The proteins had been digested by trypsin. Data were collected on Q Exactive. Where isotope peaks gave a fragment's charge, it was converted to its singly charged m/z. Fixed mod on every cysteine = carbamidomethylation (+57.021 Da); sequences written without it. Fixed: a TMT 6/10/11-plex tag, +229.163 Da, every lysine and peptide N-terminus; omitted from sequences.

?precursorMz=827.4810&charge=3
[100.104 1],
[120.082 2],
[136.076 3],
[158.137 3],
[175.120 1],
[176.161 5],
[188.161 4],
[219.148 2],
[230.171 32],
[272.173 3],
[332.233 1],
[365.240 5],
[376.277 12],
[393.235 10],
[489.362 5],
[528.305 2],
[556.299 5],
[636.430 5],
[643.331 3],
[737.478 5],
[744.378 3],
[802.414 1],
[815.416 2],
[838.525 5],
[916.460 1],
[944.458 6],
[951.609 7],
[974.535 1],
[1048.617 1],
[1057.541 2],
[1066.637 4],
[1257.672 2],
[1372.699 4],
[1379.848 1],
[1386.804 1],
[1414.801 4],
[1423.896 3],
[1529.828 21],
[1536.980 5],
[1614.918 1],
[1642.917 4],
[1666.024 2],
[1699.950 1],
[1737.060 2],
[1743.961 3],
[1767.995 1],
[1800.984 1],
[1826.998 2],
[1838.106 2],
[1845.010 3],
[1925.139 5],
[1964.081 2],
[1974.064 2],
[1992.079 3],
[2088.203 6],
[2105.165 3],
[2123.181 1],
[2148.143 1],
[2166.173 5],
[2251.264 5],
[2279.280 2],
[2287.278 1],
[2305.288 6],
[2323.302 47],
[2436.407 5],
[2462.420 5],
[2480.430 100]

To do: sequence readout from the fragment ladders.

Precursor m/z = 827.4810, charge = 3+, neutral mass = 2479.421 Da.

y ladder, read from the C-terminal end, beginning with water plus a proton (19.018):
y1 376.277: +357.259 = K(+229.16)
y2 489.362: +113.085 = L/I
y3 636.430: +147.068 = F
y4 737.478: +101.048 = T
y5 838.525: +101.047 = T
y6 951.609: +113.084 = L/I
y7 1066.637: +115.028 = D
y8 1423.896: +357.259 = K(+229.16)
y9 1536.980: +113.084 = L/I
y10 1666.024: +129.044 = E
y11 1737.060: +71.036 = A
y12 1838.106: +101.046 = T
y13 1925.139: +87.033 = S
y14 2088.203: +163.064 = Y
Final y -> MH+: 392.23 = Y with the terminal +229.16

The b-ion series, read from the N-terminus, with a start of 1.007 (one proton):
b1 393.235: +392.228 = Y with the terminal +229.16
b2 556.299: +163.064 = Y
b3 643.331: +87.032 = S
b4 744.378: +101.047 = T
b5 815.416: +71.038 = A
b6 944.458: +129.042 = E
b7 1057.541: +113.083 = L/I
b8 1414.801: +357.260 = K(+229.16)
b9 1529.828: +115.027 = D
b10 1642.917: +113.089 = L/I
b11 1743.961: +101.044 = T
b12 1845.010: +101.049 = T
b13 1992.079: +147.069 = F
b14 2105.165: +113.086 = L/I
Spacing between the final b ion and MH+ minus water: 357.25 = K(+229.16)

The peptide matched here is YYSTAELKDLTTFLK; its mass is calculated as 2479.418 Da. The ladders do not distinguish L from I.

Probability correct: 99%
Peak identities:
120.082,imm F
136.076,imm Y
230.171,cleaved tag
365.240,a1
376.277,y1
393.235,b1
489.362,y2
528.305,a2
556.299,b2
636.430,y3
643.331,b3
737.478,y4
744.378,b4
815.416,b5
838.525,y5
916.460,a6
944.458,b6
951.609,y6
1057.541,b7
1066.637,y7
1386.804,a8
1414.801,b8
1423.896,y8
1529.828,b9
1536.980,y9
1614.918,a10
1642.917,b10
1666.024,y10
1737.060,y11
1743.961,b11
1826.998,b12-H2O
1838.106,y12
1845.010,b12
1925.139,y13
1964.081,a13
1974.064,b13-H2O
1992.079,b13
2088.203,y14
2105.165,b14
2480.430,parent